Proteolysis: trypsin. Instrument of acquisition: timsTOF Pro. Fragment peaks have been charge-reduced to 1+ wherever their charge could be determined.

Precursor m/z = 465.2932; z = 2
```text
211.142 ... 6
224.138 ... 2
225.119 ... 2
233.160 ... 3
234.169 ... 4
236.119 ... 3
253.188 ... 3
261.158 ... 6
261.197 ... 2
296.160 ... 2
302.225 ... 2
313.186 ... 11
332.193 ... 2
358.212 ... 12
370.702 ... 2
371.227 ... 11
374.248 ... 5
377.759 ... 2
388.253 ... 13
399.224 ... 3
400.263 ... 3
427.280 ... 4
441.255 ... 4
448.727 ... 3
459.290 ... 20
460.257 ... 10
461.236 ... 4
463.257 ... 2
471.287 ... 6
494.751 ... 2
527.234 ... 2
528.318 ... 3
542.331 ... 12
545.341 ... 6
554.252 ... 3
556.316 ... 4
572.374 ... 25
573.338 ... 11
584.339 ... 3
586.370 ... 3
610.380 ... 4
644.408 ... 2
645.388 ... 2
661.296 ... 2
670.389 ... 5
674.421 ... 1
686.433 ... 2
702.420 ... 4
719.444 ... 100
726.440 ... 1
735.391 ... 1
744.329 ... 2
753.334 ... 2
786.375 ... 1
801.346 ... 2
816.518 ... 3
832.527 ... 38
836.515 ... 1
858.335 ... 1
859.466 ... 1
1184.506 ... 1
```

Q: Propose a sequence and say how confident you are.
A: PLFLAQLK [high, 99%]

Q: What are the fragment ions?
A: 211.14 b2 | 261.16 internal-LF | 313.19 internal-LAQ | 332.19 internal-FLA | 358.21 b3 | 371.23 y3-NH3 | 388.25 y3 | 459.29 y4 | 542.33 b5 | 572.37 y5 | 670.39 b6 | 702.42 y6-NH3 | 719.44 y6 | 832.53 y7